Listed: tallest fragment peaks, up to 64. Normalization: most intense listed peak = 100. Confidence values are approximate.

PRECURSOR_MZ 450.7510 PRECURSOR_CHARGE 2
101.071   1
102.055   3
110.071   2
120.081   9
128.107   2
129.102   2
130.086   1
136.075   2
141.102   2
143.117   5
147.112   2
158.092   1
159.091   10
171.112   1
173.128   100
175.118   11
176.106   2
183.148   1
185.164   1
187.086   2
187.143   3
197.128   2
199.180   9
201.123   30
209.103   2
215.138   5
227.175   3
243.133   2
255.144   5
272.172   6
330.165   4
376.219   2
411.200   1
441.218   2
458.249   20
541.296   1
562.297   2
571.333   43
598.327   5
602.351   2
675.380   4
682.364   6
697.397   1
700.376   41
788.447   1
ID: SLELWPR
Confidence: firm
Mods: none | Theoretical neutral mass: 899.4865 Da | Error: +1.0 ppm
Peaks accounted for:
175.118 y1
272.172 y2
458.249 y3
571.333 y4
700.376 y5
201.123 b2
330.165 b3
158.092 y1-NH3
255.144 y2-NH3
441.218 y3-NH3
682.364 y5-H2O
173.128 a2
215.138 LE-CO internal
243.133 LE internal
102.055 imm(E)
159.091 imm(W)

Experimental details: Species: Homo sapiens. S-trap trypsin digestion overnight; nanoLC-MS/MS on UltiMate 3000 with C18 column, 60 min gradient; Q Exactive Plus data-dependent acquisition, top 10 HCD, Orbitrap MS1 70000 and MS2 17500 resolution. The enzyme used for digestion was trypsin. Multiply charged fragments may be listed at their singly charged m/z, since the data were charge-deconvoluted.